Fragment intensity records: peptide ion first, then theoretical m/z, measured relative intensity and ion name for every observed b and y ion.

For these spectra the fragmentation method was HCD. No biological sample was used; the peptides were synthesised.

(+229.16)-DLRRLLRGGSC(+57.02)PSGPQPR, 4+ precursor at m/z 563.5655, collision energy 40
175.119   57 <y1>
249.145   5 <y4++>
272.172   100 <y2>
277.656   2 <y5++>
307.695   4 <b3++>
345.197   59 <b1>
369.698   7 <y7++>
385.745   1 <b4++>
400.230   6 <y3>
419.204   1 <y12+++>
422.937   1 <b9+++>
451.947   2 <b10+++>
458.281   5 <b2>
497.283   22 <y4>
537.642   2 <b12+++>
546.627   6 <y15+++>
554.305   34 <y5>
566.653   2 <b13+++>
585.660   11 <b14+++>
598.660   2 <y16+++>
618.011   6 <b15+++>
633.901   2 <b9++>
636.355   16 <y17+++>
641.337   28 <y6>
677.417   2 <b10++>
693.048   9 <b17+++>
738.389   30 <y7>
741.386   9 <y14++>
819.436   4 <y15++>
898.420   3 <y8>
1099.495   3 <y11>

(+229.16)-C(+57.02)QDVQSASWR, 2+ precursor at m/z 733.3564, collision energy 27
175.119   1 <y1>
633.286   4 <b3>
734.358   100 <y6>
833.426   3 <y7>

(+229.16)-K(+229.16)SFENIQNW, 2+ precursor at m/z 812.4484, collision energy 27
205.097   7 <y1>
319.140   16 <y2>
447.199   7 <y3>
475.789   11 <b4++>
532.811   41 <b5++>
587.428   9 <b1>
589.353   41 <b6++>
653.382   100 <b7++>
674.460   3 <b2>
710.403   91 <b8++>
821.529   4 <b3>
950.571   7 <b4>
1064.614   17 <b5>
1177.698   19 <b6>
1305.757   16 <b7>
1419.800   1 <b8>

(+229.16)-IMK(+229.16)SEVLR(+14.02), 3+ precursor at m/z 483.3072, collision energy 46
189.135   100 <y1>
302.219   6 <y2>
343.254   26 <b1>
401.287   12 <y3>
416.280   8 <b3++>
459.796   10 <b4++>
474.295   12 <b2>
487.813   2 <y6++>
524.317   24 <b5++>
530.330   3 <y4>
553.334   4 <y7++>
573.852   2 <b6++>
617.362   7 <y5>

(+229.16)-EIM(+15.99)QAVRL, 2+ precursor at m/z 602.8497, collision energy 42
132.102   7 <y1>
288.203   15 <y2>
359.213   100 <b1>
387.271   10 <y3>
458.309   13 <y4>
472.297   69 <b2>
586.367   16 <y5>
619.332   23 <b3>
747.391   17 <b4>
818.428   8 <b5>

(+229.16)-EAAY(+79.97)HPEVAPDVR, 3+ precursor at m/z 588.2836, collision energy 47
175.119   36 <y1>
274.187   100 <y2>
359.213   19 <b1>
430.250   33 <b2>
441.191   13 <b5++>
486.267   5 <y4>
501.287   52 <b3>
554.239   7 <b7++>
557.304   7 <y5>
656.373   9 <y6>
744.317   25 <b4>
745.332   6 <b11++>
785.415   7 <y7>
881.376   5 <b5>
882.468   6 <y8>

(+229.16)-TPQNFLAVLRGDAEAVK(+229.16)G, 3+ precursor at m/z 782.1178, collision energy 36
331.218   66 <b1>
433.297   16 <y2>
532.366   7 <y3>
556.329   4 <b3>
603.403   16 <y4>
670.372   12 <b4>
672.396   4 <y11++>
685.411   8 <b10++>
707.914   7 <y12++>
732.445   6 <y5>
764.456   9 <y13++>
771.435   34 <b12++>
803.482   26 <y6>
817.441   11 <b5>
837.991   9 <y14++>
871.475   9 <b14++>
895.012   7 <y15++>
906.994   5 <b15++>
930.525   7 <b6>
956.528   4 <b16++>
959.041   5 <y16++>
975.531   19 <y8>
1001.562   10 <b7>
1007.568   100 <y17++>
1100.630   8 <b8>
1343.784   5 <y11>

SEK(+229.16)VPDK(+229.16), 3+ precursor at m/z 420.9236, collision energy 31
217.082   20 <b2>
287.674   22 <b3++>
294.681   37 <y3++>
344.216   2 <y4++>
376.276   35 <y1>
491.303   26 <y2>
522.845   6 <y5++>
574.340   88 <b3>
587.366   4 <y6++>
588.355   100 <y3>
673.408   13 <b4>
687.424   1 <y4>

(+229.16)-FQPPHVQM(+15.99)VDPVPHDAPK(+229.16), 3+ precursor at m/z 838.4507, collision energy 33
376.276   9 <y1>
377.239   6 <b1>
398.729   10 <y5++>
418.734   9 <b5++>
447.256   33 <y6++>
468.269   3 <b6++>
473.328   28 <y2>
505.297   19 <b2>
532.298   11 <b7++>
544.366   24 <y3>
545.316   4 <y8++>
602.350   2 <b3>
605.816   7 <b8++>
655.350   4 <b9++>
659.393   14 <y4>
712.863   16 <b10++>
761.390   2 <b11++>
796.451   5 <y5>
810.924   3 <b12++>
836.462   7 <b5>
839.445   100 <y13++>
893.504   30 <y6>
935.530   6 <b6>
1005.027   2 <y16++>
1063.589   1 <b7>
1089.625   6 <y8>
1204.652   2 <y9>
1424.719   2 <b10>

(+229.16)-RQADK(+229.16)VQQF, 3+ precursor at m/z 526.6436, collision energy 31
166.086   27 <y1>
193.639   10 <b1++>
257.669   8 <b2++>
293.187   6 <b3++>
294.145   14 <y2>
350.701   100 <b4++>
422.203   5 <y3>
529.330   27 <b5++>
578.864   43 <b6++>
642.893   100 <b7++>
700.394   24 <b4>
706.922   41 <b8++>
878.530   51 <y5>
993.557   6 <y6>
1064.594   5 <y7>

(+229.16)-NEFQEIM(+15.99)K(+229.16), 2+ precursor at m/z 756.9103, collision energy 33
344.213   61 <b1>
376.276   69 <y1>
473.256   100 <b2>
523.311   21 <y2>
620.324   38 <b3>
636.395   18 <y3>
748.383   87 <b4>
765.438   11 <y4>
877.425   45 <b5>
893.496   7 <y5>
990.509   27 <b6>
1040.565   9 <y6>
1137.545   5 <b7>
1169.607   4 <y7>

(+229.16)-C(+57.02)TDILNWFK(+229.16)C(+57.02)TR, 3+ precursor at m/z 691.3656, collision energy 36
175.119   38 <y1>
276.167   6 <y2>
390.201   19 <b1>
436.197   8 <y3>
470.765   7 <y5++>
563.805   14 <y6++>
606.275   100 <b3>
620.827   4 <y7++>
677.369   24 <y8++>
719.360   43 <b4>
733.911   62 <y9++>
791.424   11 <y10++>
793.455   12 <y4>
818.950   15 <b9++>
832.444   22 <b5>
841.948   23 <y11++>
898.965   7 <b10++>
940.524   17 <y5>
946.487   34 <b6>
949.489   40 <b11++>
1126.603   13 <y6>
1132.566   7 <b7>
1240.646   18 <y7>
1279.634   4 <b8>
1353.730   7 <y8>

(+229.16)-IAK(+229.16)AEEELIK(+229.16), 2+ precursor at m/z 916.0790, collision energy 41
343.254   34 <b1>
376.276   100 <y1>
414.291   27 <b2>
489.360   32 <y2>
602.444   23 <y3>
615.361   35 <b7++>
731.486   9 <y4>
744.956   14 <y9++>
771.549   46 <b3>
842.586   10 <b4>
971.629   28 <b5>
1060.609   14 <y7>
1100.672   14 <b6>
1229.714   50 <b7>
1342.798   27 <b8>
1417.867   10 <y8>
1455.882   25 <b9>
1488.904   13 <y9>